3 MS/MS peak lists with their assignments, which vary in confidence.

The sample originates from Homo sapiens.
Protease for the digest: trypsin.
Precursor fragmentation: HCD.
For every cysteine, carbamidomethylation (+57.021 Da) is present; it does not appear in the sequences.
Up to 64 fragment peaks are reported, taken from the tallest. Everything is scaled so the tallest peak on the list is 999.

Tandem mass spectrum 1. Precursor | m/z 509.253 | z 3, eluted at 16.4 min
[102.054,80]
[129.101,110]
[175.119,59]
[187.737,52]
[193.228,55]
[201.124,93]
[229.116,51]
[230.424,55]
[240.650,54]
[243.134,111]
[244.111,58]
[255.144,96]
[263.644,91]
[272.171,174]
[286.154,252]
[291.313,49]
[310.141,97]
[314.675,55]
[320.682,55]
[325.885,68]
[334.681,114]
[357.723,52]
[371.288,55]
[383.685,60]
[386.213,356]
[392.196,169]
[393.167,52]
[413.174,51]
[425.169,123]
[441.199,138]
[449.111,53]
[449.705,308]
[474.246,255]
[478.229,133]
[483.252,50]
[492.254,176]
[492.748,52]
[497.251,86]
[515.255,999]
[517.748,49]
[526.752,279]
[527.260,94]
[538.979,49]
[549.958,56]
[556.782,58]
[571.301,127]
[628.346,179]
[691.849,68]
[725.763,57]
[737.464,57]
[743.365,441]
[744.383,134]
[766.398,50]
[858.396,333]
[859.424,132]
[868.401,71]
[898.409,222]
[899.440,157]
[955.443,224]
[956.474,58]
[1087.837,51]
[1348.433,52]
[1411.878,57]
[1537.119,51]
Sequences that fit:
1) KKGCPPDDIENPR (secure)
Matched intensity: 70% | Taxon: Homo sapiens | Order taken from the database: G3-C4
What each peak is:
[102.054,80] <E immonium>
[129.101,110] <b2^2+>
[175.119,59] <y1>
[187.737,52] <none>
[193.228,55] <none>
[201.124,93] <none>
[229.116,51] <b4-NH3^2+>
[230.424,55] <none>
[240.650,54] <none>
[243.134,111] <int IE>
[244.111,58] <none>
[255.144,96] <y2-NH3>
[263.644,91] <none>
[272.171,174] <y2>
[286.154,252] <b5^2+>
[291.313,49] <none>
[310.141,97] <int PPD>
[314.675,55] <y5^2+>
[320.682,55] <none>
[325.885,68] <none>
[334.681,114] <b6^2+>
[357.723,52] <none>
[371.288,55] <none>
[383.685,60] <b7-NH3^2+>
[386.213,356] <y3>
[392.196,169] <b7^2+>
[393.167,52] <none>
[413.174,51] <none>
[425.169,123] <int PPDD>
[441.199,138] <b8-NH3^2+>
[449.111,53] <none>
[449.705,308] <b8^2+>
[474.246,255] <b4>
[478.229,133] <y8^2+>
[483.252,50] <none>
[492.254,176] <none>
[492.748,52] <none>
[497.251,86] <y4-H2O>
[515.255,999] <y4>
[517.748,49] <y9-H2O^2+>
[526.752,279] <y9^2+>
[527.260,94] <none>
[538.979,49] <none>
[549.958,56] <none>
[556.782,58] <none>
[571.301,127] <b5>
[628.346,179] <y5>
[691.849,68] <none>
[725.763,57] <none>
[737.464,57] <none>
[743.365,441] <y6>
[744.383,134] <none>
[766.398,50] <none>
[858.396,333] <y7>
[859.424,132] <none>
[868.401,71] <none>
[898.409,222] <b8>
[899.440,157] <none>
[955.443,224] <y8>
[956.474,58] <none>
[1087.837,51] <none>
[1348.433,52] <none>
[1411.878,57] <none>
[1537.119,51] <none>

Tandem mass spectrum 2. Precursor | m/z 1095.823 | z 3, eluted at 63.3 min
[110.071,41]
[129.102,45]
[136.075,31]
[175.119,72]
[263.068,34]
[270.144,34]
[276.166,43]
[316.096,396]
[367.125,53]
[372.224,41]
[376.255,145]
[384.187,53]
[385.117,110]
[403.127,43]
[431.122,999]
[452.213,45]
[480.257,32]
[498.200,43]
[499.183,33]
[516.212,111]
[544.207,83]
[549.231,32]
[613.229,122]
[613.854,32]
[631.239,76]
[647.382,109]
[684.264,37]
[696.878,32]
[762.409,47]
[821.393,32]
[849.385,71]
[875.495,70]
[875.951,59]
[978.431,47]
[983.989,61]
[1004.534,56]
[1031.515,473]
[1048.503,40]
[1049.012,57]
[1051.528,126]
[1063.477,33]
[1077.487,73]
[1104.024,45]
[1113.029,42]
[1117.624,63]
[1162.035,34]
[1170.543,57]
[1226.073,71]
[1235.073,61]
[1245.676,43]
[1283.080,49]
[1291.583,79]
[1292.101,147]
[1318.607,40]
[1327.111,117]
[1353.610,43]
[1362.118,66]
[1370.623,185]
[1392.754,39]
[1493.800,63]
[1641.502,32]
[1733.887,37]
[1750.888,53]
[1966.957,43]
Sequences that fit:
1) Q(+0.98)GMDLSANQDEETDQETFQLEIDRDTKK (uncertain)
2) QGMDLSANQDEETDQETFQLEIDRDTKK as its M+1 isotope (uncertain)
Taxon: Homo sapiens
What each peak is (top candidate):
[110.071,41] <none>
[129.102,45] <y1-H2O>
[136.075,31] <none>
[175.119,72] <none>
[263.068,34] <none>
[270.144,34] <none>
[276.166,43] <none>
[316.096,396] <none>
[367.125,53] <none>
[372.224,41] <none>
[376.255,145] <y3>
[384.187,53] <none>
[385.117,110] <none>
[403.127,43] <none>
[431.122,999] <none>
[452.213,45] <none>
[480.257,32] <none>
[498.200,43] <none>
[499.183,33] <none>
[516.212,111] <none>
[544.207,83] <none>
[549.231,32] <none>
[613.229,122] <none>
[613.854,32] <none>
[631.239,76] <none>
[647.382,109] <y5>
[684.264,37] <none>
[696.878,32] <y11^2+>
[762.409,47] <y6>
[821.393,32] <none>
[849.385,71] <none>
[875.495,70] <y7>
[875.951,59] <y14^2+>
[978.431,47] <none>
[983.989,61] <y16^2+>
[1004.534,56] <y8>
[1031.515,473] <none>
[1048.503,40] <y17^2+>
[1049.012,57] <y17^2+ isotope>
[1051.528,126] <none>
[1063.477,33] <none>
[1077.487,73] <none>
[1104.024,45] <y18-H2O^2+>
[1113.029,42] <y18^2+>
[1117.624,63] <y9>
[1162.035,34] <y19-NH3^2+>
[1170.543,57] <y19^2+>
[1226.073,71] <y20-NH3^2+>
[1235.073,61] <none>
[1245.676,43] <y10>
[1283.080,49] <y21-NH3^2+>
[1291.583,79] <y21^2+>
[1292.101,147] <none>
[1318.607,40] <y22-NH3^2+>
[1327.111,117] <y22^2+>
[1353.610,43] <none>
[1362.118,66] <y23-NH3^2+>
[1370.623,185] <y23^2+>
[1392.754,39] <y11>
[1493.800,63] <y12>
[1641.502,32] <none>
[1733.887,37] <y14-NH3>
[1750.888,53] <y14>
[1966.957,43] <y16>

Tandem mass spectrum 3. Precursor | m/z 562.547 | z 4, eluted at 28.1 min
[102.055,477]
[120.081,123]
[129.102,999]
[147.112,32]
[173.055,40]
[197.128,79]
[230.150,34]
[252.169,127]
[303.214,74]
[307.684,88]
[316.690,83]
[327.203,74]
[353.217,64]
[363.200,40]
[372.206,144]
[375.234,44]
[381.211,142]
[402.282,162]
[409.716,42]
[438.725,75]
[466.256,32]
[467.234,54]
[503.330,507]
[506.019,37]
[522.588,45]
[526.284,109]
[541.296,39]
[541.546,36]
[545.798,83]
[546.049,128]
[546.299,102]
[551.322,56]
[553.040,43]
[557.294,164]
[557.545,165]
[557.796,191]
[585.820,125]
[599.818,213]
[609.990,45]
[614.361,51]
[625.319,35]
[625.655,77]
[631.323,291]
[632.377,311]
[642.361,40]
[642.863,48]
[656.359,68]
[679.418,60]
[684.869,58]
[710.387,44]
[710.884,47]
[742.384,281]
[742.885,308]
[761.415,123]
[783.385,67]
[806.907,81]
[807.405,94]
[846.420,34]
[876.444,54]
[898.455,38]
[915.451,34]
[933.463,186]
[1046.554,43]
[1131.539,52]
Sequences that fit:
1) ELKPTKPMQ(+0.98)FLGDEETVRK (probable)
2) ELKPTKPMQFLGDEETVRK as its M+1 isotope (outside chance)
A deamidated peptide is hard to tell from a heavier isotope of the unmodified one.
Matched intensity: 55% | Taxon: Homo sapiens | Order taken from the database: E1-F10
What each peak is (top candidate):
[102.055,477] <a1>
[120.081,123] <F immonium>
[129.102,999] <y1-H2O>
[147.112,32] <y1>
[173.055,40] <int GD>
[197.128,79] <none>
[230.150,34] <int TK>
[252.169,127] <y4^2+>
[303.214,74] <y2>
[307.684,88] <y5-H2O^2+>
[316.690,83] <y5^2+>
[327.203,74] <int KPT>
[353.217,64] <b3-H2O>
[363.200,40] <none>
[372.206,144] <y6-H2O^2+>
[375.234,44] <none>
[381.211,142] <y6^2+>
[402.282,162] <y3>
[409.716,42] <none>
[438.725,75] <y7^2+>
[466.256,32] <none>
[467.234,54] <y8^2+>
[503.330,507] <y4>
[506.019,37] <none>
[522.588,45] <none>
[526.284,109] <none>
[541.296,39] <none>
[541.546,36] <none>
[545.798,83] <none>
[546.049,128] <none>
[546.299,102] <none>
[551.322,56] <b5-H2O>
[553.040,43] <none>
[557.294,164] <none>
[557.545,165] <none>
[557.796,191] <none>
[585.820,125] <none>
[599.818,213] <none>
[609.990,45] <none>
[614.361,51] <y5-H2O>
[625.319,35] <none>
[625.655,77] <none>
[631.323,291] <none>
[632.377,311] <y5>
[642.361,40] <none>
[642.863,48] <none>
[656.359,68] <none>
[679.418,60] <b6-H2O>
[684.869,58] <none>
[710.387,44] <none>
[710.884,47] <none>
[742.384,281] <none>
[742.885,308] <none>
[761.415,123] <y6>
[783.385,67] <none>
[806.907,81] <none>
[807.405,94] <none>
[846.420,34] <none>
[876.444,54] <y7>
[898.455,38] <none>
[915.451,34] <y8-H2O>
[933.463,186] <y8>
[1046.554,43] <y9>
[1131.539,52] <none>